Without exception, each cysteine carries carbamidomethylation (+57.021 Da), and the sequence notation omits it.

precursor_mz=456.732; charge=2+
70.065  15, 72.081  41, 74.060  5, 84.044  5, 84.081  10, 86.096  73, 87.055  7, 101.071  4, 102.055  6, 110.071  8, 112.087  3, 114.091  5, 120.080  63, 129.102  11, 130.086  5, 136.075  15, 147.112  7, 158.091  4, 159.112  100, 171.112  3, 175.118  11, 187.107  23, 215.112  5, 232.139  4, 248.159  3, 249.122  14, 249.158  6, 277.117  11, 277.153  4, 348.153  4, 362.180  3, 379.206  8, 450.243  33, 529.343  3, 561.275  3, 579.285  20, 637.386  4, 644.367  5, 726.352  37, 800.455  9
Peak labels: imm(V) (72.081); imm(E-H2O) (84.044); imm(E) (102.055); imm(R-NH3) (112.087); imm(F) (120.080); y1-NH3 (158.091); a2 (159.112); y1 (175.118); b2 (187.107); y2-NH3 (215.112); y2 (232.139); internal-FE-CO (249.122); internal-FE (277.117); internal-FEA (348.153); y3-NH3 (362.180); y3 (379.206); y4 (450.243); y5-H2O (561.275); y5 (579.285); y6 (726.352)
Top hit: SVFEAFGR (near certain, 99%)
Modified residues: none; Formula: C42H61N11O12; Calculated mass: 911.4501 Da; Intensity explained: 67%; Bond coverage: 6 of 7; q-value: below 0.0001; From protein: Poly-U binding splicing factor b (PUF60, A0A671XYB3); Species: Sparus aurata; Measured neutral mass: 911.449 Da; Order not shown by the fragments: S1-V2

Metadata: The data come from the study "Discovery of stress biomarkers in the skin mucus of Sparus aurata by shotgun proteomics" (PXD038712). The sample analysed here came from Sparus aurata. Recorded for this sample: material: skin mucus; treatment: repeated net-handling. The protease here was trypsin. Analysis was carried out on Q Exactive.